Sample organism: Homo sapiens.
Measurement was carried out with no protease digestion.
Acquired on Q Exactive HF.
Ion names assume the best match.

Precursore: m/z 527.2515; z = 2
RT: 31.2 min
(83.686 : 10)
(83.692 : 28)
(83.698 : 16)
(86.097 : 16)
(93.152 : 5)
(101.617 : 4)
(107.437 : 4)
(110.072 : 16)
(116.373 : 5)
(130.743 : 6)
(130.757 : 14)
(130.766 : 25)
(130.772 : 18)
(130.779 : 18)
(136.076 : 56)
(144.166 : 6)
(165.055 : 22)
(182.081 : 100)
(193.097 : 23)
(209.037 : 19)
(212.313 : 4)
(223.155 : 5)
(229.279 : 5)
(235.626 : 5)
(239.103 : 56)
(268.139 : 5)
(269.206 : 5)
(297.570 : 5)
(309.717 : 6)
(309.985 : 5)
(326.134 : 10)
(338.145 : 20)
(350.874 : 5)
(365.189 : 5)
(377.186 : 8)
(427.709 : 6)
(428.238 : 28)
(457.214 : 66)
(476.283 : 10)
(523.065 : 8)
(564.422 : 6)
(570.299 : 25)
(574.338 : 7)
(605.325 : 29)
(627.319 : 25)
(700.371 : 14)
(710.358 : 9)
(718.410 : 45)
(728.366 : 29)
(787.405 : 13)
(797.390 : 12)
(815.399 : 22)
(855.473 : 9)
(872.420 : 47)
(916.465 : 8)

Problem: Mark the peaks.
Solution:
- 182.081: y1 +Y
- 239.103: y2 +G
- 326.134: y3 +S
- 457.214: b4
- 570.299: b5 +I
- 627.319: b6 +G
- 728.366: b7 +T
- 815.399: b8 +S
- 872.420: b9 +G
- 710.358: b7-H2O
- 797.390: b8-H2O
- 427.709: b9-H2O^2+
- 700.371: a7
- 787.405: a8
- 86.097: imm L/I
- 136.076: imm Y

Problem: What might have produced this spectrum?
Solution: ARNDIGTSGY (prob. 0.99)

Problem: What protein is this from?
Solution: Fibronectin type III domain-containing protein 3B (FNDC3B, Q53EP0), residues 453 to 462.

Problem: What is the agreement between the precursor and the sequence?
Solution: The error is -0.2 ppm, given a calculated m/z of 527.2516.

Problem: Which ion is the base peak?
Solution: Peak at m/z 182.081, assigned y1: the last residue (Y), charge 1+.